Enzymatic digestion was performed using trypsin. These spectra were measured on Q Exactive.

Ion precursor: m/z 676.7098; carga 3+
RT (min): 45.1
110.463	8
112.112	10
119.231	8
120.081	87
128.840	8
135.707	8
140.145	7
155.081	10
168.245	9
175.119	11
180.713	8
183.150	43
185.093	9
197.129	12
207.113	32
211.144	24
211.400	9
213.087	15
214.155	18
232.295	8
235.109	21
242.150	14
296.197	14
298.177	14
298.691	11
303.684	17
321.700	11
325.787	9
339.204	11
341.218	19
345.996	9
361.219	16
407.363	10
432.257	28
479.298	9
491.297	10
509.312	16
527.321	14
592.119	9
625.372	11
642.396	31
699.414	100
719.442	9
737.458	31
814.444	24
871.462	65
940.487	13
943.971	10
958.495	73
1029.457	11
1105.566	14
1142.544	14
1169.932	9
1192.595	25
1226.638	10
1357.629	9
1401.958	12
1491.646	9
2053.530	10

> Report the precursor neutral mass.
2027.108 Da, obtained as 3 × (m/z − 1.00728).

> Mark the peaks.
120.081: immonium F, 155.081: internal GP, 175.119: y1, 183.150: internal PL-CO, 185.093: internal SP, 207.113: internal SF-CO, 211.144: internal PL, 214.155: a2, 235.109: internal SF, 242.150: b2, 298.177: internal SPL, 321.700: y6 2+, 339.204: internal GPIA, 341.218: b3, 361.219: y3, 432.257: y4, 509.312: b5-H2O, 527.321: b5, 625.372: y6-NH3, 642.396: y6, 699.414: y7, 719.442: b7-H2O, 737.458: b7, 814.444: y8, 871.462: y9, 940.487: y10-H2O, 958.495: y10, 1105.566: y11, 1192.595: y12

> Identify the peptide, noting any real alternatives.
QLVVSPLVSFSGDGPIASVR (confidence 99%)

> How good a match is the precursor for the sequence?
The m/z should be 676.7090 in theory, so the error is +1.2 ppm.

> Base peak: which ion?
That's y7 at m/z 699.414, in other words the last 7 residues (GPIASVR), charge 1+.

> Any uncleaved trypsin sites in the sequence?
No missed sites.